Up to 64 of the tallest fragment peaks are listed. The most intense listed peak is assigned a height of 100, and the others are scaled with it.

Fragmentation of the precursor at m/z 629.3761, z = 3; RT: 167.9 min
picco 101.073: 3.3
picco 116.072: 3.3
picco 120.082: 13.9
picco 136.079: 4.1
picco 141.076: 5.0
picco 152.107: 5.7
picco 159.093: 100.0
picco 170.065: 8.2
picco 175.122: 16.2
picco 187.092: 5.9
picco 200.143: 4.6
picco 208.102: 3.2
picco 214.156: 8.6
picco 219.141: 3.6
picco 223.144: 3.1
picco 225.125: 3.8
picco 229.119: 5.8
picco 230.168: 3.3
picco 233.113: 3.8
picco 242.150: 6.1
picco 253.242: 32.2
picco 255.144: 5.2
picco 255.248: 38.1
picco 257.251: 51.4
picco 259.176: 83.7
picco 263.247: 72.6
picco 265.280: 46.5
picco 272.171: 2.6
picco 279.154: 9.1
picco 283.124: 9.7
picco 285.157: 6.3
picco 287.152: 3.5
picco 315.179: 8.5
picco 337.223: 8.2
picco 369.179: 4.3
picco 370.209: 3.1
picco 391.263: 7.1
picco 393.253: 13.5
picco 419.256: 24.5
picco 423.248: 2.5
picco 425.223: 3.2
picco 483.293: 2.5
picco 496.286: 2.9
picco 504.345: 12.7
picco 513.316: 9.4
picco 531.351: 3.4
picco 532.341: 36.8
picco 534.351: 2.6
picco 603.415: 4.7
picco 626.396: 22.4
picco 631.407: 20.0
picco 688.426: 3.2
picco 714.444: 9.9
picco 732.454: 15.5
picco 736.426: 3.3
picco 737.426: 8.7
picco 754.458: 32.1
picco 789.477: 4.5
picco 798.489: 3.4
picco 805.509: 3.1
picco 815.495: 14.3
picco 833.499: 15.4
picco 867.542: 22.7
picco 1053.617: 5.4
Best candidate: (tmtpro)-NLVTTWLQLQIPR [high, 99%]
Molecular formula: C81[13C]7H145N21[15N]2O22 | Calculated monoisotopic mass: 1885.1110 Da | Matched intensity: 45% | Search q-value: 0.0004 | Protein match: Proteasome activator complex subunit 1 (Psme1, A0A3L7GR72) | Position in protein: 129-141 | Species: Cricetulus griseus
Fragment annotation: 159.093 imm(W), 175.122 y1, 214.156 int(LQ-CO), 242.150 int(LQ), 255.144 y2-NH3, 272.171 y2, 370.209 int(QLQ), 391.263 a1, 419.256 b1, 483.293 int(LQLQ), 496.286 y4-NH3, 504.345 a2, 513.316 y4, 532.341 b2, 603.415 a3, 626.396 y5, 631.407 b3, 714.444 b4-H2O, 732.454 b4, 737.426 y6-NH3, 754.458 y6, 805.509 a5, 815.495 b5-H2O, 833.499 b5, 867.542 y7, 1053.617 y8

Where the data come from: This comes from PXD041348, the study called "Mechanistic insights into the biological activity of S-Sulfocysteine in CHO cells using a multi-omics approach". Species: Cricetulus griseus. Conditions of this sample: run type: fraction series; strain: CHO-K1 GS; material: cells; extract: tryptic peptides, high pH reversed-phase fraction; fraction: fraction 4. The digest was prepared with trypsin. The mass spectrometer was timsTOF Pro.